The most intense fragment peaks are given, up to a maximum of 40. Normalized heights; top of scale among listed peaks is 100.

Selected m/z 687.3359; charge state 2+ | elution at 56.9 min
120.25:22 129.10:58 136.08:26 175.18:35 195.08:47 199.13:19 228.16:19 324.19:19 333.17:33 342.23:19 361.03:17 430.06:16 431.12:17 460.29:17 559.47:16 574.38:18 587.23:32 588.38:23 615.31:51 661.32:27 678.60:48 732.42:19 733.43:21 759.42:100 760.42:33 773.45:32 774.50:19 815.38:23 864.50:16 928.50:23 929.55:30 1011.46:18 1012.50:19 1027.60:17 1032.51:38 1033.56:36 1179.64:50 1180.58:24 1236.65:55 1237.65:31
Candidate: HGFCGIPITDTGR, 0.99
Elemental formula: C59H92N18O18S; Calculated monoisotopic mass: 1372.6558 Da; Matched intensity: 55%; Bonds covered: 7 of 12; Taxon: Homo sapiens; Stretches of unproven order: G5-I6, P7-D10, T11-G12
Matched peaks: 175.18 y1 | 333.17 y3 | 759.42 y7 | 929.55 y9 | 1032.51 y10 | 1179.64 y11 | 1236.65 y12 | 195.08 b2 | 342.23 b3 | 615.31 b6 | 431.12 y4-NH3 | 324.19 b3-H2O | 678.60 precursor-H2O 2+ | 120.25 imm. F | 760.42 y7 iso1 | 1180.58 y11 iso1 | 1237.65 y12 iso1

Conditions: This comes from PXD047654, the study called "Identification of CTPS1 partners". Organism of origin: Homo sapiens. The study asks which proteins associate with the CTP synthetase CTPS1. GFP-tagged CTPS1 or GFP alone was stably expressed in CTPS1-knockout HEK293T cells and pulled down with anti-GFP beads for interactor identification by LC-MS/MS, with four independent samples per bait. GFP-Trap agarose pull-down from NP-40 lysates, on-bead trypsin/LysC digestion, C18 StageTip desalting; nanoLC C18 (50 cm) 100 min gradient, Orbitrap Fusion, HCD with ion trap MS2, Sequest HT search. The sample: strain: HEK293T; material: cells; extract: GFP-Trap immunoprecipitate, on-bead tryptic digest. For digestion, trypsin was used. These are HCD spectra acquired on Orbitrap Fusion. Fragments were measured at unit resolution, so match them within 0.5 m/z.